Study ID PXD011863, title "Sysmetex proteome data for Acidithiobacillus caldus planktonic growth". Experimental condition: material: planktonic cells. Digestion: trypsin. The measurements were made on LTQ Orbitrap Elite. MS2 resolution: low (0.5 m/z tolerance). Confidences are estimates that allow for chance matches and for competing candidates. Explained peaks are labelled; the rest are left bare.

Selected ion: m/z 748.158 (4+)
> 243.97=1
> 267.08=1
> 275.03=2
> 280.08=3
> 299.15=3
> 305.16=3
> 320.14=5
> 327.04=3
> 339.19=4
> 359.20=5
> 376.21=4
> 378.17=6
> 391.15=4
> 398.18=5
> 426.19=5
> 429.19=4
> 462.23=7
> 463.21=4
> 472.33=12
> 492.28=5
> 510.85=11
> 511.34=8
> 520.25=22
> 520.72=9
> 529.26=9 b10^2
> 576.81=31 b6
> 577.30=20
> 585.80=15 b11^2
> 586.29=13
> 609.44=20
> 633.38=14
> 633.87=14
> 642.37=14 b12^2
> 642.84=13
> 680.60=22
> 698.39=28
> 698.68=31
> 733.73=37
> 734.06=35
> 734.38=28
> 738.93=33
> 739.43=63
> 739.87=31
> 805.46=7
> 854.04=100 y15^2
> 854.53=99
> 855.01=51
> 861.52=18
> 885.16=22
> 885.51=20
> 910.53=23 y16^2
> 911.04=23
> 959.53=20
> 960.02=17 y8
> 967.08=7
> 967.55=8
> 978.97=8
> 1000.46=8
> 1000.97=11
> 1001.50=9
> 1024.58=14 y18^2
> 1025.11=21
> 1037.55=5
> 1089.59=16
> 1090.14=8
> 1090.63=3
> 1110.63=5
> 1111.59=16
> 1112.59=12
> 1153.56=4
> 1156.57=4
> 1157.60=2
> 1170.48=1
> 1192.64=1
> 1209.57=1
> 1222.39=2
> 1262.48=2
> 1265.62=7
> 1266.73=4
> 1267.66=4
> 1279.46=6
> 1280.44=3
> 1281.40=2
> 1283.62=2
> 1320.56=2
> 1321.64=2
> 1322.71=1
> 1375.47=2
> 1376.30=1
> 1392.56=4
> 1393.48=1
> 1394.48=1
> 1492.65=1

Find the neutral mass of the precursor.
2988.603 Da, obtained as 4 × (m/z − 1.00728).

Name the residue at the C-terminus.
Arginine, written R.

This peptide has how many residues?
Peptide length = 27 residues.

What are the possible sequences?
EAHAAPVHEDLLPLLARPVDDLELTVR 99%

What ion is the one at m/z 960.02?
m/z 960.02: y8, the last 8 residues (DDLELTVR), charge 1+.

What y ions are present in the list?
y8, y15, y16 and y18.

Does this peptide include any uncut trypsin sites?
No missed cleavages.

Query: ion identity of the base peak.
The m/z 854.04 peak is y15^2, meaning the last 15 residues (PLLARPVDDLELTVR), charge 2+.